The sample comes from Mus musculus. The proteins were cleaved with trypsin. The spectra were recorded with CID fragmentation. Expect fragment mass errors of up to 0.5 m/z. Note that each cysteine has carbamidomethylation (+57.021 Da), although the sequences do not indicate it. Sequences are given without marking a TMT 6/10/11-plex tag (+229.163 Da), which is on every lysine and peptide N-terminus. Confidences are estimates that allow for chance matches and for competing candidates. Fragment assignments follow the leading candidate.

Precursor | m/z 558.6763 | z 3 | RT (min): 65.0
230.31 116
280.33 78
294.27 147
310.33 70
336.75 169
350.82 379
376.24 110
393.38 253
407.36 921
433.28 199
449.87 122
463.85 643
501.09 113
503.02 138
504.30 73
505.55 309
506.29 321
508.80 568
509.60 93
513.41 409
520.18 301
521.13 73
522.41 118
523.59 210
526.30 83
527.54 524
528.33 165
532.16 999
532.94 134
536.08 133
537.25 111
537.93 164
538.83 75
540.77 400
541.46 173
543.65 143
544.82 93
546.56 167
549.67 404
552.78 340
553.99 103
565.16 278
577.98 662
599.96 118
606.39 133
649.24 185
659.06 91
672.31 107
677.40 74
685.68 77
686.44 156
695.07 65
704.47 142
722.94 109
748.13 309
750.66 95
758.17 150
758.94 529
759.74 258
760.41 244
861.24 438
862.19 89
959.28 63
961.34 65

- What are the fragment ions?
  b1++ 294.27, b2++ 350.82, b3++ 407.36, b4++ 463.85, y4-NH3 503.02, b5-H2O++ 504.30, b5++ 513.41, y4 520.18, y4 isotope 521.13, parent-H2O+++ 552.78, b6++ 577.98, b7++ 606.39, y5 649.24, b8-H2O++ 677.40, b8++ 686.44, y6 748.13, b9++ 750.66, y7 861.24, y7 isotope 862.19

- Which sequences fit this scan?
  KLIIVEGCQR
Chance of being right: 99%

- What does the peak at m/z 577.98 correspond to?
  At m/z 577.98 the ion is b6++, which denotes the first 6 residues (KLIIVE), charge 2+.

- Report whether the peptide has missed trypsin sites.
  Cleavage was missed after K1, for a total of 1.

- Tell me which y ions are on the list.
  y4, y5, y6 and y7.